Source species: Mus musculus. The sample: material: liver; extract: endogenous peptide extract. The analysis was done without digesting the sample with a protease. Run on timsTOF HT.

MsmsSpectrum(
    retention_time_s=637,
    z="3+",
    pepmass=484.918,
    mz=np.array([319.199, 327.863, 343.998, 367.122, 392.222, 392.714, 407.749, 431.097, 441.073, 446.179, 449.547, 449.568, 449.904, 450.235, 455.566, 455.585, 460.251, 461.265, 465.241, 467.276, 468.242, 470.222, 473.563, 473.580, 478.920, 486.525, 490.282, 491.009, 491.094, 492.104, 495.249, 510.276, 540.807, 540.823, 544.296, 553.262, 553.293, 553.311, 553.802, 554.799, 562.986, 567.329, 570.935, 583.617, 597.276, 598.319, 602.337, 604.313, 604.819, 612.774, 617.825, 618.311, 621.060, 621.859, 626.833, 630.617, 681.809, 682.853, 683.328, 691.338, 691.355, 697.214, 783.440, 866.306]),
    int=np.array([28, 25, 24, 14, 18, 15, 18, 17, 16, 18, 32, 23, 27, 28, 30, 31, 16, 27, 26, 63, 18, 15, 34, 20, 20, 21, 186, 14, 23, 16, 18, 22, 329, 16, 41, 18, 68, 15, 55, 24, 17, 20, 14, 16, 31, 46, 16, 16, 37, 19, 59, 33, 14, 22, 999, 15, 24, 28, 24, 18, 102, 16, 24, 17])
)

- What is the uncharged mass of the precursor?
  Neutral mass: 1451.732 Da; formula: (m/z − 1.00728) × 3.

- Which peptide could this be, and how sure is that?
  AEGDTPVPHARRF, probability 99%

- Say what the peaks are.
  y6+ 783.440; y6++ 392.222; y8++ 490.282; y9++ 540.807; y10++ 598.319; y11++ 626.833; y12++ 691.355; y3-NH3+ 461.265; y11-H2O++ 617.825; y11-NH3++ 618.311; precursor-H2O+++ 478.920

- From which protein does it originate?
  Nicotinate-nucleotide pyrophosphorylase [carboxylating] (Qprt, Q91X91), residues 287 to 299.

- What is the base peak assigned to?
  m/z 626.833 is due to y11++, that is, the last 11 residues (GDTPVPHARRF), charge 2+.